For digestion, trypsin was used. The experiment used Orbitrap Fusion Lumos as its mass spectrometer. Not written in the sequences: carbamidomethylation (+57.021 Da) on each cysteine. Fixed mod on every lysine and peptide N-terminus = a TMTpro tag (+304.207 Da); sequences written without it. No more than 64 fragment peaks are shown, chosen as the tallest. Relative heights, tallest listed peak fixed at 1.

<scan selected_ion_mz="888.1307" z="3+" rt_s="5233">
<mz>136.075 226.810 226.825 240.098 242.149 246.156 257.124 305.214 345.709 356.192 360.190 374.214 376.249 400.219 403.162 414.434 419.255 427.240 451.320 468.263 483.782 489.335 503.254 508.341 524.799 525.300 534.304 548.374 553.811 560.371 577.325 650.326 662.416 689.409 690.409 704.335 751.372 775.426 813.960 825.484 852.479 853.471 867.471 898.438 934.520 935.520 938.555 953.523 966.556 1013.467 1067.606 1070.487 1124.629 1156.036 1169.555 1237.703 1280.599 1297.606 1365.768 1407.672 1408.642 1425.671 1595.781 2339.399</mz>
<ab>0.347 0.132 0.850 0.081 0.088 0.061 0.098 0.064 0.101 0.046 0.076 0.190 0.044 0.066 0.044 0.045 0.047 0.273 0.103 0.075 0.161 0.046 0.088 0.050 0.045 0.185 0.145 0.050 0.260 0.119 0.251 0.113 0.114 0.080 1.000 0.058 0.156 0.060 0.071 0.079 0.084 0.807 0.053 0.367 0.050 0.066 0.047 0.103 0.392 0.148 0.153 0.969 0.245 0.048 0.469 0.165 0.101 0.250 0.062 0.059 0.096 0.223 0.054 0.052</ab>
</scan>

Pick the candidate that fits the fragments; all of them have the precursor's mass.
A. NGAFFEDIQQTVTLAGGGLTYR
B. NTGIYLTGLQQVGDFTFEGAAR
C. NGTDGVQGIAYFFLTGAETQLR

B = NTGIYLTGLQQVGDFTFEGAAR. A count of matched b and y ions gives 1 for A, 21 for B and 2 for C.

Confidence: 99%
Ions assigned: 136.075 (immonium Y), 242.149 (internal-LQ), 246.156 (y2), 257.124 (internal-QQ), 305.214 (intact tag), 356.192 (internal-QQV), 374.214 (y4), 400.219 (internal-TGLQ), 419.255 (b1), 503.254 (y5), 577.325 (b3), 650.326 (y6), 662.416 (a4), 690.409 (b4), 704.335 (y13-18^2+), 751.372 (y7), 853.471 (b5), 898.438 (y8), 938.555 (a6), 966.556 (b6), 1013.467 (y9), 1067.606 (b7), 1070.487 (y10), 1124.629 (b8), 1169.555 (y11), 1237.703 (b9), 1280.599 (y12-17), 1297.606 (y12), 1365.768 (b10), 1407.672 (y13-18), 1408.642 (y13-17), 1425.671 (y13), 1595.781 (y15)